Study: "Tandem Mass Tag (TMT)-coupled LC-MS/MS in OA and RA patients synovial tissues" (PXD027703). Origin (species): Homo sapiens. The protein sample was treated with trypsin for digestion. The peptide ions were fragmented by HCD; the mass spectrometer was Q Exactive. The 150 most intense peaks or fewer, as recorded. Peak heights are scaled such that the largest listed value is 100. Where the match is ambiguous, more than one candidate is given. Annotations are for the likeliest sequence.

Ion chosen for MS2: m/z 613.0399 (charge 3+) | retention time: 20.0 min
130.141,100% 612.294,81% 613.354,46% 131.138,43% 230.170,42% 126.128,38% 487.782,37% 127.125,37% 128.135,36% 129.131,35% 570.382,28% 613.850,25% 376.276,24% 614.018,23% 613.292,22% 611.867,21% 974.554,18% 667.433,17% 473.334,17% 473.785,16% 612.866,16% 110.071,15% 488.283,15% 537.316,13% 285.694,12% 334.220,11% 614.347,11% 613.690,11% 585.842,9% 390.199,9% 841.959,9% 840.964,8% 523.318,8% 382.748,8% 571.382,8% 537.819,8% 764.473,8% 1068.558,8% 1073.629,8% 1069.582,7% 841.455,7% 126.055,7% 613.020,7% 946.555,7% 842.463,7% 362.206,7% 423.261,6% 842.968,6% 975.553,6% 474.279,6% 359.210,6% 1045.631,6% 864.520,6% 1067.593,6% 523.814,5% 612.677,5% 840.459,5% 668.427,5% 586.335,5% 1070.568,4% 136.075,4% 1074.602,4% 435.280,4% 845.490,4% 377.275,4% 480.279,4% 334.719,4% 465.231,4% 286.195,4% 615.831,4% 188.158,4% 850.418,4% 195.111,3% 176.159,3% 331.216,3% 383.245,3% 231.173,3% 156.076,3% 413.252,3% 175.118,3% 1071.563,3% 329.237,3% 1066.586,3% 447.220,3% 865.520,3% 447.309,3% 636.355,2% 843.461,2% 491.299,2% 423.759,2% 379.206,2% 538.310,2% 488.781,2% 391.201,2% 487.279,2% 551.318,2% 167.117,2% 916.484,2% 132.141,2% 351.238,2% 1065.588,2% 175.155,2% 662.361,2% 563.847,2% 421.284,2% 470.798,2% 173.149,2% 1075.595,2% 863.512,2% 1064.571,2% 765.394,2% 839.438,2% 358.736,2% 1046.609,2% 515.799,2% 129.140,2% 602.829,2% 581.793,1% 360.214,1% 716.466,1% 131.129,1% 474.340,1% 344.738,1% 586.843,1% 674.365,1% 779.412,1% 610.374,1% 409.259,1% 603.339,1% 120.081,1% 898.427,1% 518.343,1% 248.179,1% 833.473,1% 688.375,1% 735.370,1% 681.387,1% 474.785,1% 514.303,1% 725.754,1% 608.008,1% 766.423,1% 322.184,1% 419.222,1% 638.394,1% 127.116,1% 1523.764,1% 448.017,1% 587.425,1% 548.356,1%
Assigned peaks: 126.13 [reporter ion], 127.13 [reporter ion], 128.14 [reporter ion], 129.13 [reporter ion], 129.14 [reporter ion], 130.14 [reporter ion], 131.14 [reporter ion], 132.14 [reporter ion M+1], 167.12 [internal PP-CO], 195.11 [internal PP], 230.17 [cleaved tag], 231.17 [cleaved tag M+1], 285.69 [y3^2], 286.20 [y3^2 M+1], 334.22 [y4^2], 334.72 [y4^2 M+1], 358.74 [b2^2], 376.28 [y1], 382.75 [y5^2], 423.26 [b3^2], 423.76 [b3^2 M+1], 473.33 [y2], 474.34 [y2 M+1], 487.78 [b4^2], 488.28 [b4^2 M+1], 488.78 [b4^2 M+2], 537.32 [b5^2], 537.82 [b5^2 M+1], 570.38 [y3], 571.38 [y3 M+1], 585.84 [b6^2], 587.43 [b1], 667.43 [y4], 716.47 [b2], 946.56 [a4], 974.55 [b4], 975.55 [b4 M+1], 1045.63 [a5], 1073.63 [b5]
Interpretation: [+229.1629]-K[+229.1629]EEEVPPPPK[+229.1629]
How sure: high
Formula: C76[13C]12H144N15[15N]3O23
Calculated monoisotopic mass: 1836.0965 Da
Share of listed intensity explained: 51%
Backbone bonds with an ion: 9 of 9
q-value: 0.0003
Residues the ladder does not order: none